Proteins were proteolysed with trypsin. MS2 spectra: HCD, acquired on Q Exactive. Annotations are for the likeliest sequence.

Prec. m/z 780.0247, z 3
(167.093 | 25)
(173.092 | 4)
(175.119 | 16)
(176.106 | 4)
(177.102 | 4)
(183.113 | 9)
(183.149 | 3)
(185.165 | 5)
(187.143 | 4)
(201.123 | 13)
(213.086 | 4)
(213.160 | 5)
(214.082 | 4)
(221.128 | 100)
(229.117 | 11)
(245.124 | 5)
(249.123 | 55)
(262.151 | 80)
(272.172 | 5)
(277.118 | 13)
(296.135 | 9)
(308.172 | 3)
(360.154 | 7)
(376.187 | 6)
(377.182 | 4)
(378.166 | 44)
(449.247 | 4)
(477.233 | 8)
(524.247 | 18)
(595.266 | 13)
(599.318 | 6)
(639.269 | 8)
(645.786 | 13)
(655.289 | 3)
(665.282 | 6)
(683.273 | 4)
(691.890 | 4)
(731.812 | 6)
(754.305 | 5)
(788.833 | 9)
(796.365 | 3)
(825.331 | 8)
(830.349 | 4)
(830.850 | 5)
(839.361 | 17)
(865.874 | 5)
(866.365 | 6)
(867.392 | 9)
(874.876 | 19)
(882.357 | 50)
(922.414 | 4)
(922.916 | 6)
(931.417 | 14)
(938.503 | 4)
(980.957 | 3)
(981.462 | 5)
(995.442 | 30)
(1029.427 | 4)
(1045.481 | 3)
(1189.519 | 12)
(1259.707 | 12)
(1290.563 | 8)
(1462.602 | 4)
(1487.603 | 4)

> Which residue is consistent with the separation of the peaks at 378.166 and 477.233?
A difference of 99.067 is observed; it matches valine (V), residue mass 99.068.

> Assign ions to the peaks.
m/z 175.119: y1 +R
m/z 262.151: y2 +S
m/z 377.182: y3 +D
m/z 524.247: y4 +F
m/z 639.269: y5 +D
m/z 825.331: y7 +GE
m/z 882.357: y8 +G
m/z 995.442: y9 +L
m/z 1189.519: y10 +H[Carbamidomethyl]
m/z 595.266: y10++
m/z 1290.563: y11 +T
m/z 645.786: y11++
m/z 1462.602: y13 +GD
m/z 731.812: y13++
m/z 788.833: y14++ +N
m/z 839.361: y15++ +T
m/z 874.876: y16++ +A
m/z 931.417: y17++ +L
m/z 980.957: y18++ +V
m/z 1045.481: y19++ +E
m/z 249.123: b2 +TF
m/z 378.166: b3 +E
m/z 477.233: b4 +V
m/z 245.124: y2-NH3
m/z 830.349: y15-H2O++
m/z 830.850: y15-NH3++
m/z 865.874: y16-H2O++
m/z 866.365: y16-NH3++
m/z 922.414: y17-H2O++
m/z 922.916: y17-NH3++
m/z 360.154: b3-H2O
m/z 221.128: a2
m/z 173.092: int(AT)
m/z 185.165: int(VL-CO)
m/z 201.123: int(EV-CO)
m/z 213.160: int(VL)
m/z 229.117: int(EV)
m/z 277.118: int(FE)
m/z 296.135: int(TH[Carbamidomethyl])
m/z 308.172: int(H[Carbamidomethyl]L)
m/z 376.187: int(FEV)
m/z 981.462: y18++ iso1

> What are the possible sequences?
TFEVLATNGDTH[Carbamidomethyl]LGGEDFDSR
Match probability: 0.90

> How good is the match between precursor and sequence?
Calc. m/z 780.0243, error +0.6 ppm.

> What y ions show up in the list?
y1, y2, y3, y4, y5, y7, y8, y9, y10, y11, y13, y14, y15, y16, y17, y18 and y19.

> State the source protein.
Chaperone protein DnaK (dnaK, P0A6Z0), residues 215 to 235.